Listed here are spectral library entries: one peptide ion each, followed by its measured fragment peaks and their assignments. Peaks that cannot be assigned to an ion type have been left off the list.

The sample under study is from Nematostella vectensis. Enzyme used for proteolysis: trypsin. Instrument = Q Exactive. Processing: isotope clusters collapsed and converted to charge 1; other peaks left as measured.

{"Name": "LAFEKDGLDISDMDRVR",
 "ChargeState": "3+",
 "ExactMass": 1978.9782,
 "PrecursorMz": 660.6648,
 "mz_values": [157.134, 175.119, 185.129, 676.355, 815.900, 991.498, 1276.629, 1391.656, 1519.751, 1648.791, 1795.863, 1866.901, 1979.985],
 "intensity_values": [131, 190, 139, 127, 111, 322, 510, 473, 610, 386, 999, 379, 583],
 "label": ["a2", "y1", "b2", "y5", "y14-H2O++", "y8", "y11", "y12", "y13", "y14", "y15", "y16", "p"]}
Chance of being right: 0.99

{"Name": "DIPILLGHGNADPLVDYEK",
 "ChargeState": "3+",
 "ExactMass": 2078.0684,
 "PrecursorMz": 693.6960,
 "mz_values": [147.113, 183.149, 201.123, 211.144, 229.118, 258.144, 276.155, 324.228, 425.239, 439.217, 554.247, 631.391, 653.314, 766.402, 863.449, 978.477, 1220.569, 1357.639, 1414.651, 1527.743, 1622.805, 1640.826, 1850.965],
 "intensity_values": [115, 614, 701, 364, 174, 68, 59, 141, 82, 158, 207, 65, 194, 78, 999, 69, 106, 132, 156, 182, 143, 764, 780],
 "label": ["y1", "internal-IP-CO", "a2", "internal-IP", "b2", "y2-H2O", "y2", "internal-IPI", "internal-DPLV", "y3", "y4", "internal-PILLGH", "y5", "y6", "y7", "y8", "y11", "y12", "y13", "y14", "y15-H2O", "y15", "y17"]}
Chance of being right: 0.99

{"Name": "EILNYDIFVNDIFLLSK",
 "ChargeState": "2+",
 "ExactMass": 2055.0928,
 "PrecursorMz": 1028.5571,
 "mz_values": [215.139, 225.124, 228.134, 234.145, 243.133, 338.205, 347.228, 393.142, 460.311, 506.225, 607.382, 720.469, 949.536, 1048.604, 1195.668, 1423.772],
 "intensity_values": [503, 123, 203, 410, 396, 79, 93, 147, 154, 129, 129, 114, 196, 99, 999, 471],
 "label": ["a2", "b2-H2O", "internal-LN", "y2", "b2", "b3-H2O", "y3", "internal-NYD", "y4", "internal-LNYD", "y5", "y6", "y8", "y9", "y10", "y12"]}
Chance of being right: 0.99

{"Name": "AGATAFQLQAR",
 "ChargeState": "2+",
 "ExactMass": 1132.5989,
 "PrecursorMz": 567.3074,
 "mz_values": [86.097, 101.071, 120.081, 129.066, 155.081, 173.092, 175.119, 200.103, 246.156, 283.140, 301.150, 354.176, 374.214, 487.298, 615.356, 762.424, 833.463, 934.507],
 "intensity_values": [487, 121, 254, 225, 219, 176, 334, 230, 161, 269, 167, 200, 149, 250, 442, 999, 531, 233],
 "label": ["imm. L/I", "a2", "imm. F", "b2", "internal-AT-H2O", "internal-AT", "y1", "b3", "y2", "b4-H2O", "b4", "b5-H2O", "y3", "y4", "y5", "y6", "y7", "y8"]}
Chance of being right: 0.99